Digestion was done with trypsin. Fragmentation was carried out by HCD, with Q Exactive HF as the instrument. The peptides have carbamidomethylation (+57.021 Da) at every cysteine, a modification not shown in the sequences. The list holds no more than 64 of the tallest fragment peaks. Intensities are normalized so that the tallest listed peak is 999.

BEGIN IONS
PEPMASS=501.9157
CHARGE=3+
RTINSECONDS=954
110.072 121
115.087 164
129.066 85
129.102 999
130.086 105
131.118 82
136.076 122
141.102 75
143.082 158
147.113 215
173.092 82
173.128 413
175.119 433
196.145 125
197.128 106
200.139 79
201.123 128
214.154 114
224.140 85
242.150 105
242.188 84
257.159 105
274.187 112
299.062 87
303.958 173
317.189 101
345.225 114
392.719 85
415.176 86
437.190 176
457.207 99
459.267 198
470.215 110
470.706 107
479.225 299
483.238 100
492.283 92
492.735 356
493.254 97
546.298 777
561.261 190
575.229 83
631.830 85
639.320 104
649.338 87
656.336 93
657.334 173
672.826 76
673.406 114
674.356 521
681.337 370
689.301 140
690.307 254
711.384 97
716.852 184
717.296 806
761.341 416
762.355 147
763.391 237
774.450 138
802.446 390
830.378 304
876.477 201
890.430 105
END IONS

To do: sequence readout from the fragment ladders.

The precursor at m/z 501.9157 with charge 3+ has a neutral mass of 1502.725 Da.

y series from the C-terminal end, starting value H2O + H+ (19.018):
y1 175.119: +156.101 = R
y2 274.187: +99.068 = V
y3 345.225: +71.038 = A
y4 459.267: +114.042 = N
y5 546.298: +87.031 = S
y6 674.356: +128.058 = Q
MH+ - last y ion: 829.38 = a gap, not read here

b series, N-terminal end first, starting from the mass of a proton (1.007):
b2 143.082: +142.075 = tentatively A + A
b? 717.296: +574.214 = a gap, not read here
b? 830.378: +113.082 = L/I

What the steps support is (142.075 Da)(574.214 Da)LQSNAVR; they leave the rest open. L is written for L/I.

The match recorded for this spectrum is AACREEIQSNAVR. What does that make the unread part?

AA accounts for the 142.075 gap (calc. 142.074).
C[+57.0215]REE accounts for the 574.214 gap (calc. 574.217).
Whole peptide: calculated 1502.726 Da, measured 1502.725.

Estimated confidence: 99%
Labelled peaks: 115.09: a2+ | 143.08: b2+ | 175.12: y1+ | 257.16: y2-NH3+ | 274.19: y2+ | 345.23: y3+ | 459.27: y4+ | 546.30: y5+ | 657.33: y6-NH3+ | 672.83: y11-NH3++ | 674.36: y6+ | 681.34: y11++ | 689.30: a6+ | 716.85: y12++ | 717.30: b6+ | 830.38: b7+